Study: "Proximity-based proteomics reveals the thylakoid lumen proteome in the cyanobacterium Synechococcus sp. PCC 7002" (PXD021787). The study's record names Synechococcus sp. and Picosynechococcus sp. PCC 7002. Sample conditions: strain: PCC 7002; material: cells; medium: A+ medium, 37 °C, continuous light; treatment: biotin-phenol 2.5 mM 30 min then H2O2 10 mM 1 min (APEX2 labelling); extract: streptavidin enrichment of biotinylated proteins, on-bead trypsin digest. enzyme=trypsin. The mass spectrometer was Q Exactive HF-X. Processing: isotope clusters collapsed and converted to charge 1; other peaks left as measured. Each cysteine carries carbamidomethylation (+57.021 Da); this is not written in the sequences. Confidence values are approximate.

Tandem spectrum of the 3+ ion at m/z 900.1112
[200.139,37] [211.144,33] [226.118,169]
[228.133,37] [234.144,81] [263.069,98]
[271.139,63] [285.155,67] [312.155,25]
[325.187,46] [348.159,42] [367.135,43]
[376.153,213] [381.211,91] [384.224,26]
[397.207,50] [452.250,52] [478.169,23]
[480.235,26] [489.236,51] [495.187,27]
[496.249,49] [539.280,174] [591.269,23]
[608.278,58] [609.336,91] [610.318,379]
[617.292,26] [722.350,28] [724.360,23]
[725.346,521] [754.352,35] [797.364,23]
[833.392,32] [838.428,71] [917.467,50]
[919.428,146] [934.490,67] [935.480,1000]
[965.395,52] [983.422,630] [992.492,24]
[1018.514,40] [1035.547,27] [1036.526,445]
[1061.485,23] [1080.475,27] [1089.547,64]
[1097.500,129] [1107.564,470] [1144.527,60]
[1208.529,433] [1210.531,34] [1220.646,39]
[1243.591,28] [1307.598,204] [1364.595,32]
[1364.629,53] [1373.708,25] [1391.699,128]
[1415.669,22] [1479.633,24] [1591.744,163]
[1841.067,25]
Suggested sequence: M[Oxidation]DIIQHGGDPQVGNLATPIN[Deamidated]ASAFSK, 0.98
Cleavages seen: 21 of 25 | Protein: Photosystem I reaction center subunit XI (psaL, Q54753) | Observed mass: 2697.312 Da | Residues whose order the peaks leave open: M1-D2, G7-D9, S25-K26
Assigned peaks:
200.139 → QV-CO internal
211.144 → PI internal
226.118 → PQ internal
228.133 → QV internal
234.144 → y2
263.069 → b2
271.139 → VGN internal
285.155 → QVG internal
312.155 → b3-CH4SO
325.187 → PQV internal
348.159 → a3
367.135 → HGGD internal
376.153 → b3
381.211 → y3
384.224 → VGNL internal
397.207 → PIN[Deamidated]A internal
452.250 → y4
489.236 → b4
496.249 → PQVGN internal
539.280 → y5
609.336 → PQVGNL internal
610.318 → y6
617.292 → b5
725.346 → y7
754.352 → b6
838.428 → y8
917.467 → y9-H2O
919.428 → b9-CH4SO
935.480 → y9
983.422 → b9
1018.514 → y10-H2O
1036.526 → y10
1080.475 → b10
1089.547 → y11-H2O
1107.564 → y11
1144.527 → b11-CH4SO
1208.529 → b11
1220.646 → y12
1307.598 → b12
1364.629 → b13
1373.708 → y14-H2O
1591.744 → b15